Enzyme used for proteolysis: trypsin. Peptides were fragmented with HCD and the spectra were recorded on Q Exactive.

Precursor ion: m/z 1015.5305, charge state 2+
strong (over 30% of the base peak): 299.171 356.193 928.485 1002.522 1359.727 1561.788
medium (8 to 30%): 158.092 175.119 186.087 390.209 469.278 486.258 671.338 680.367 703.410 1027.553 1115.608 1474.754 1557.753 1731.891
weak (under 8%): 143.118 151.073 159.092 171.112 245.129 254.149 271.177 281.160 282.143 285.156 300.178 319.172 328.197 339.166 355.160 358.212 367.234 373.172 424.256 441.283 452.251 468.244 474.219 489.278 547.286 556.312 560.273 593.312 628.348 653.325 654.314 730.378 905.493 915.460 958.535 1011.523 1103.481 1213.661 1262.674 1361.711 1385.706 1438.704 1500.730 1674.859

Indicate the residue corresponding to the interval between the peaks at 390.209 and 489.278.
The peaks are 99.069 apart, matching valine (V) with residue mass 99.068.

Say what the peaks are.
* 1002.522 = y10
* 1359.727 = y13
* 356.193 = b4
* 1561.788 = y15
* 299.171 = b3
* 186.087 = b2
* 1731.891 = y17
* 1474.754 = y14
* 1115.608 = y11
* 703.410 = y7
* 469.278 = b5
* 390.209 = y4
* 158.092 = a2
* 671.338 = b7
* 680.367 = y13++
* 175.119 = y1
* 441.283 = a5
* 339.166 = b4-NH3
* 319.172 = y3
* 489.278 = y5
* 1262.674 = y12
* 452.251 = b5-NH3
* 373.172 = GISD internal
* 915.460 = b9
* 245.129 = PF internal
* 358.212 = PFL internal
* 281.160 = b3-H2O
* 653.325 = b7-H2O
* 1674.859 = y16
* 271.177 = a3
* 171.112 = IG internal
* 282.143 = b3-NH3
* 556.312 = b6
* 1011.523 = b10-NH3
* 328.197 = a4
* 654.314 = b7-NH3
* 143.118 = IG-CO internal

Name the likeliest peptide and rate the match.
NAIGISDPFLPSDTIVAGSR (confident)

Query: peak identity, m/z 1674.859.
The ion observed at m/z 1674.859 is y16. It represents the last 16 residues (ISDPFLPSDTIVAGSR), charge 1+.

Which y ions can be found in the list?
y1, y3, y4, y5, y7, y10, y11, y12, y13, y14, y15, y16 and y17.